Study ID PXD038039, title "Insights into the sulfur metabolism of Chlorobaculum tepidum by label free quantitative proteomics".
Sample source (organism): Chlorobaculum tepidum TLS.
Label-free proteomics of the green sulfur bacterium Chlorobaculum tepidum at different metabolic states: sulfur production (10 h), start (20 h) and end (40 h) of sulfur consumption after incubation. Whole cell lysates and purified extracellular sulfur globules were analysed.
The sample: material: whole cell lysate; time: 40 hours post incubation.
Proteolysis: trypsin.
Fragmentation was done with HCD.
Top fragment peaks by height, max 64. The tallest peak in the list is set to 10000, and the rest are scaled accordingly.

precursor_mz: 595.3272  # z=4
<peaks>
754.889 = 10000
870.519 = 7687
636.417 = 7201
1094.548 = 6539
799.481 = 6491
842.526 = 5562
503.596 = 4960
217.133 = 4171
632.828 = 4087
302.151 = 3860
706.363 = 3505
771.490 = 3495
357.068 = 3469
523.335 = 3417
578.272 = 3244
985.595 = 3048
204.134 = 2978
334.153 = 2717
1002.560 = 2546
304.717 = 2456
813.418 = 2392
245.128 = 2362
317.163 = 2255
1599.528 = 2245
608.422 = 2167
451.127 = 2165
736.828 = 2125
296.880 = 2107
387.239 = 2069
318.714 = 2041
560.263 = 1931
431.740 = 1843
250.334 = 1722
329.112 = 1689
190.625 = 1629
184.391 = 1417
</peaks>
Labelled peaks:
y2: 204.134
internal PF-CO: 217.133
internal PF: 245.128
internal PFG: 302.151
b6(2+): 318.714
y13(3+): 503.596
b5: 523.335
a6: 608.422
y11(2+): 632.828
b6: 636.417
y12(2+): 706.363
y13(2+): 754.889
a7: 771.490
b7: 799.481
a8: 842.526
b8: 870.519
y9: 1094.548
ID: LGRPVLYAPFGIEETDRFIGK (high, 90%)
Mods: none
Elemental formula: C111H172N28O30
Calculated monoisotopic mass: 2377.2794 Da
Share of listed intensity explained: 65%
Bond coverage: 8 of 20
Source protein: Chlorophyllide reductase subunit Z (bchZ, Q8KAN1)
Protein positions: 224-244
Observed mass: 2377.280 Da
Order taken from the database: L1-V5, G11-I12, E13-I19, G20-K21